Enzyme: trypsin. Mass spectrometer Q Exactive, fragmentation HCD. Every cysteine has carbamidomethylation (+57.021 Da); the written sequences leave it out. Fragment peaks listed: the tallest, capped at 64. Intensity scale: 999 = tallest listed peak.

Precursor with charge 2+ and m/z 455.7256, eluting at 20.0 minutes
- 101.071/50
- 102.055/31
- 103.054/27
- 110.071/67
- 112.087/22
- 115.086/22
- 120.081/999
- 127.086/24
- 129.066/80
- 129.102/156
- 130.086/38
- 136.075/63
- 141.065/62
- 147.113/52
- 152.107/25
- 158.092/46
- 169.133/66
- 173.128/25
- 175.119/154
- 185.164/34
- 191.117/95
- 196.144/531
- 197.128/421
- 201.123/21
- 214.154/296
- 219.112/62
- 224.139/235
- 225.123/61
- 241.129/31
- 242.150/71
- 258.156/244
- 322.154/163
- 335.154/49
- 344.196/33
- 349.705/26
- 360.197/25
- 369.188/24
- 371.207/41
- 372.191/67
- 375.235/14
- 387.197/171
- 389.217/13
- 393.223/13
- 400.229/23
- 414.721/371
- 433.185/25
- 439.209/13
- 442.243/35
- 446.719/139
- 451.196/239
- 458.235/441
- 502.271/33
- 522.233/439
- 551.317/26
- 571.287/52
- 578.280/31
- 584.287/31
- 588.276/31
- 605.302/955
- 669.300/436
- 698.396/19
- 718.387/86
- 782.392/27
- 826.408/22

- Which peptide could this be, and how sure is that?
  QLFAEM[Oxidation]R
Estimated probability: 0.99
Close rivals: none in contention

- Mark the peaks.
  175.119: y1, 322.154: y2, 451.196: y3, 522.233: y4, 669.300: y5, 335.154: y5^2, 782.392: y6, 242.150: b2, 389.217: b3, 158.092: y1-NH3, 258.156: y2-CH4SO, 387.197: y3-CH4SO, 433.185: y3-H2O, 458.235: y4-CH4SO, 605.302: y5-CH4SO, 718.387: y6-CH4SO, 224.139: b2-H2O, 225.123: b2-NH3, 371.207: b3-H2O, 372.191: b3-NH3, 442.243: b4-H2O, 571.287: b5-H2O, 101.071: a1, 214.154: a2, 446.719: p-H2O^2, 191.117: int. FA-CO, 219.112: int. FA, 102.055: E immonium, 112.087: R-NH3 immonium, 120.081: F immonium

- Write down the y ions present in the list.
  y1, y2, y3, y4, y5 and y6.